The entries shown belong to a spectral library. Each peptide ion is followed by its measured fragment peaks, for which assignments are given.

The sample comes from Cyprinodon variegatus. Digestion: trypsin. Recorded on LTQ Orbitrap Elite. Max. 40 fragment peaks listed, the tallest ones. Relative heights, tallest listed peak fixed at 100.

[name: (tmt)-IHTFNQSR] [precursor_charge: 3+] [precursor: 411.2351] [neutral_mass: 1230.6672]
m/z (Th)   Height     Ion
110.0712   88.0       Imm-H
120.0808   47.3       Imm-F
132.0767   6.3
158.0921   9.9        y1-NH3
173.1496   6.5
175.1188   22.9       y1
221.1284   16.8
226.0820   5.9
230.1700   87.1       tag ion
243.1086   9.1        internal-NQ
245.1240   6.8        y2-NH3
251.2476   27.4
253.2418   30.2
255.2486   49.0
255.2609   22.5
257.2553   22.0
257.2679   14.1
259.2617   10.6
259.2745   9.7
262.1508   14.2       y2
291.1838   8.2        b3^2
315.2592   61.2       a1
343.2540   98.2       b1
373.1828   9.8        y3-NH3
390.2095   13.9       y3
452.3176   100.0      a2
480.3130   94.8       b2
487.2254   12.2       y4-NH3
504.2522   41.5       y4
515.2202   11.4
535.3541   32.1
553.3637   17.6       a3
563.3488   20.4       b3-H2O
651.3211   32.4       y5
662.4264   9.7
664.4367   15.6
682.4231   32.0
752.3685   11.1       y6
819.5524   31.0
1334.8583  56.1
Conf.: 90%

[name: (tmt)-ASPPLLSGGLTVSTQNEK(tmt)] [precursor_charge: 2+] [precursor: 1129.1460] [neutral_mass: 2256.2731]
m/z (Th)   Height     Ion
157.0974   4.3
173.1496   4.6
183.1495   5.5
186.1532   4.6
211.1442   6.0
230.1703   66.9       tag ion
251.2478   42.6
253.2420   33.8
255.2488   100.0
255.2610   29.5
257.2555   19.9
257.2680   17.5
261.2685   19.1
273.2122   20.7       a1
282.1447   4.7        internal-SPP
301.2077   34.7       b1
308.1971   8.7        internal-PPL
360.2449   22.7       a2
370.2283   7.6        b2-H2O
376.2757   18.0       y1
388.2393   47.9       b2
421.2807   8.4        internal-PPLL
423.2918   4.9
455.2815   4.4
485.2917   5.0        b3
505.3196   8.0        y2
508.3140   5.3        internal-PPLLS
619.3607   13.6       y3
667.4348   13.9       a5
695.4294   16.6       b5
730.3946   3.8        y4-NH3
747.4203   8.0        y4
808.5151   4.5        b6
848.4661   5.7        y5
935.4951   19.6       y6
1034.5625  4.9        y7
1135.6206  7.4        y8
1223.7134  4.7        b11
1362.7417  6.0        y11
1449.7678  5.1        y12
Conf.: 99%

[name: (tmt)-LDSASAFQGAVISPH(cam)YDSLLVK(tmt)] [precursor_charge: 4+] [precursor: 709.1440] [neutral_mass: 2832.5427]
m/z (Th)   Height     Ion
110.0715   23.1       Imm-H
120.0808   100.0      Imm-F
167.0931   22.2
230.1700   44.8       tag ion
251.2477   33.4
253.2418   36.5
255.2488   47.5
255.2611   30.0
261.2690   18.8
292.1407   37.3       internal-PH(cam)
343.1902   13.8
343.2548   19.9       b1
370.7361   19.0
374.1714   14.8
376.2751   43.5       y1
429.0900   32.1
456.3386   16.2
458.2824   27.7       b2
475.3448   25.8       y2
483.7835   42.3
545.3151   14.3       b3
603.4069   58.0
616.3485   19.9       b4
630.8615   22.3       y8^2
648.3699   14.8
675.3864   15.6       a5
685.3723   31.7       b5-H2O
703.3821   59.3       b5
722.9029   15.3       y10^2
740.4607   39.7
774.4203   83.1       b6
903.5667   15.9       y6
921.4839   24.5       b7
1066.6321  16.4       y7
1151.1118  14.1
1259.5046  14.8
1441.0808  16.0
1511.5835  16.2
1584.0437  13.6
1632.3025  15.1
Conf.: 90%

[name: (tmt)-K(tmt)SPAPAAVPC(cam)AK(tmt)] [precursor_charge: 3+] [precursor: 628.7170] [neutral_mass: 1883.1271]
m/z (Th)   Height     Ion
230.1702   14.0       tag ion
248.1804   5.9
251.2475   17.7
253.2417   30.1
253.2544   6.6
255.2486   22.9
257.2556   22.9
257.2674   11.3
259.2614   6.0
261.2686   4.8
352.7003   3.8        y4^2
407.7810   9.9
429.0875   12.7
443.7998   3.7
444.3121   62.7
444.5453   5.1
444.6090   8.6
445.7832   100.0
447.3128   5.9        y2
541.3408   10.6       b7^2
607.3414   7.0        y3
704.3940   22.6       y4
814.5577   4.2        a4
842.5498   15.5       b4
982.6434   12.6       a6
989.5980   4.0
995.7203   5.9
1010.6387  31.6       b6
1021.2791  3.9
1053.6808  6.7
1221.4156  4.4
1267.4484  6.1
1308.9753  4.9
1334.8596  90.1
1349.8872  5.6
1390.1581  5.2
1502.1743  4.7
1505.7983  4.8
1799.9854  5.0
1802.2418  5.6
Conf.: 99%

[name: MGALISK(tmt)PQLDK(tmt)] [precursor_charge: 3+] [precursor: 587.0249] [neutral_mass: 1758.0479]
m/z (Th)   Height     Ion
104.0528   14.3       Imm-M
157.1333   6.2
161.0743   5.4        a2
186.1532   4.1
189.0694   54.9       b2
199.1801   4.6
226.1187   7.2
230.1702   100.0      tag ion
242.1501   7.4        internal-GAL
251.2478   55.9
255.2489   86.1
255.2611   66.8
257.2549   23.5
257.2681   33.6
260.1063   65.3       b3
261.2685   20.8
313.2435   5.0
330.2705   7.0
345.1959   16.6       a4
373.1906   4.5        b4
376.2758   30.8       y1
386.2600   9.1
427.2866   12.1
458.2810   4.6
491.3029   15.1       y2
530.3870   5.4
540.3710   7.1        internal-ISK(tmt)-H2O
558.3819   9.0        internal-ISK(tmt)
604.3862   16.5       y3
715.4189   5.0        y4-NH3
732.4445   6.1        y4
829.4977   49.8       y5
997.6781   4.5
1117.6644  6.3
1126.7212  4.3
1186.7556  10.7       y6
1230.7375  4.3
1255.7653  11.8
1273.7864  24.2       y7
1386.8708  11.1       y8
Conf.: 99%